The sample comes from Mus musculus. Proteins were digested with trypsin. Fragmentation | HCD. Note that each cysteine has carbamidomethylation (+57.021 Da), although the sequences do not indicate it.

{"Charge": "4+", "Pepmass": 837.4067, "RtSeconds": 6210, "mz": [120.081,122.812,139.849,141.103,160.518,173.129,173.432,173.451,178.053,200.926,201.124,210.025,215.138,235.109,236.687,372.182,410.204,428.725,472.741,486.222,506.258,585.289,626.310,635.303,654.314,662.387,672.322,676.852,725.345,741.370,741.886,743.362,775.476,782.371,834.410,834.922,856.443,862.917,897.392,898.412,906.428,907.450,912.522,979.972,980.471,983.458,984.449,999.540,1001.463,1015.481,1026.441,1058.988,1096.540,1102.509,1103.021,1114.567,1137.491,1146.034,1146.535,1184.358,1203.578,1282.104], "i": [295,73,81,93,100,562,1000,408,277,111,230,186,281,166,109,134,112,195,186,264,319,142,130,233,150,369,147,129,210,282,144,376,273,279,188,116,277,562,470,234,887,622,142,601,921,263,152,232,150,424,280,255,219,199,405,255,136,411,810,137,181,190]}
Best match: SLPATTDVSAISSSAFSGGEETHDSHISTIVSR
Reliability: 0.99
Mods: none; Molecular formula: C140H224N40O55; Monoisotopic mass: 3345.5961 Da; Precursor error: +0.5 ppm; Share of listed intensity explained: 47%; Cleavages seen: 16 of 32; Protein match: Golgi associated RAB2 interactor family member 4 (Garin4, B7XG49); Protein positions: 236-268; Observed mass: 3345.598 Da
Assigned peaks: 120.081: Imm-F; 173.129: a2; 201.124: b2; 486.222: int(PATTD); 585.289: int(PATTDV); 662.387: y6; 676.852: y12(2+); 741.370: y13(2+); 775.476: y7; 834.410: y15(2+); 862.917: y16(2+); 906.428: y17(2+); 912.522: y8; 979.972: y18(2+); 980.471: y18(2+) 13C; 999.540: y9; 1015.481: y19(2+); 1058.988: y20(2+); 1102.509: y21(2+); 1114.567: y10; 1146.034: y22(2+); 1146.535: y22(2+) 13C